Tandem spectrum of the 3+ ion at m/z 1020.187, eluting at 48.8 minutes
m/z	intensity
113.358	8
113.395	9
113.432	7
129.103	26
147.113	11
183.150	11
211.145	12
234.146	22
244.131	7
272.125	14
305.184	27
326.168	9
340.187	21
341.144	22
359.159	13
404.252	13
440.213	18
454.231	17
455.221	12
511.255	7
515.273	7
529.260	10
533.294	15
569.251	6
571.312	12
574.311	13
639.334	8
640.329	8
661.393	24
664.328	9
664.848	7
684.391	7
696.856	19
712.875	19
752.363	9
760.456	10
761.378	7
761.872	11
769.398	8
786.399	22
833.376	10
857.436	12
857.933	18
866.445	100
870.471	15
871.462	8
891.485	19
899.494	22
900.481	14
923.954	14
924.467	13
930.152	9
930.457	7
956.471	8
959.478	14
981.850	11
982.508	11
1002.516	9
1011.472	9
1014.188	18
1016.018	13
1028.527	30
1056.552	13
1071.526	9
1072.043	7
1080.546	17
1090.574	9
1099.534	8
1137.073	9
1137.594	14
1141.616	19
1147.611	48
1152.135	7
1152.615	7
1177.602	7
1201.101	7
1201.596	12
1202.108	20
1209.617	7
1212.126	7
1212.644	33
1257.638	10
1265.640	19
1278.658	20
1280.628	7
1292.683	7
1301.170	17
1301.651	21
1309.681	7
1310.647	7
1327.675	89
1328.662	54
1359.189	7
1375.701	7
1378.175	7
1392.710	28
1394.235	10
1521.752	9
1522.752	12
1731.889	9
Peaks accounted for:
147.113 → y1 +K
234.146 → y2 +S
305.184 → y3 +A
404.252 → y4 +V
533.294 → y5 +E
661.393 → y6 +K
760.456 → y7 +V
891.485 → y8 +M
1090.574 → y10 +AQ
1147.611 → y11 +G
574.311 → y11++
1278.658 → y12 +M
1392.710 → y13 +N
696.856 → y13++
1521.752 → y14 +E
761.378 → y14++
1731.889 → y16 +PL
866.445 → y16++
923.954 → y17++ +D
959.478 → y18++ +A
1016.018 → y19++ +L
1080.546 → y20++ +E
1137.073 → y21++ +I
1201.596 → y22++ +E
1265.640 → y23++ +K
1301.170 → y24++ +A
1394.235 → y26++ +SV
981.850 → y28+++ +GV
272.125 → b3 +DGV
359.159 → b4 +S
529.260 → b6 +VA
786.399 → b8 +KE
899.494 → b9 +I
1028.527 → b10 +E
1141.616 → b11 +L
571.312 → b11++
1212.644 → b12 +A
1327.675 → b13 +D
664.328 → b13++
712.875 → b14++ +P
769.398 → b15++ +L
956.471 → b18++ +ENM
129.103 → y1-H2O
515.273 → y5-H2O
1002.516 → y9-NH3
752.363 → y14-H2O++
857.436 → y16-H2O++
857.933 → y16-NH3++
1071.526 → y20-H2O++
1072.043 → y20-NH3++
341.144 → b4-H2O
440.213 → b5-H2O
511.255 → b6-H2O
639.334 → b7-H2O
640.329 → b7-NH3
1309.681 → b13-H2O
1310.647 → b13-NH3
244.131 → a3
1014.188 → precursor-H2O+++
183.150 → internal PL-CO
211.145 → internal PL
340.187 → internal PLE
454.231 → internal PLEN
1202.108 → y22++ iso1
1522.752 → y14 iso1
Suggested sequence: DGVSVAKEIELADPLENMGAQMVKEVASK
Match confidence: almost certain, 99%
Mods: none; Formula: C130H220N34O46S2; Monoisotopic mass: 3057.5362 Da; Matched intensity: 76%; Backbone bonds with an ion: 26 of 28; Species: Cellulophaga lytica; Neutral mass: 3057.539 Da; Order not shown by the fragments: G2-V3, A20-Q21

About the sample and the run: Species listed for the study: Cellulophaga lytica and Pseudosulfitobacter pseudonitzschiae. Cells harvested from RMAR agar plates, lysed in SDS/DTT buffer by sonication, digested using protein aggregation capture on microparticles; nano-LC (nLC1000) Orbitrap Exploris 480 data-dependent MS/MS, label-free quantification with MaxQuant. The sample: material: cells from agar colonies; medium: RMAR agar (1.2% agar). Protease for the digest: trypsin. Note that the data were acquired on Orbitrap Exploris 480 with HCD fragmentation.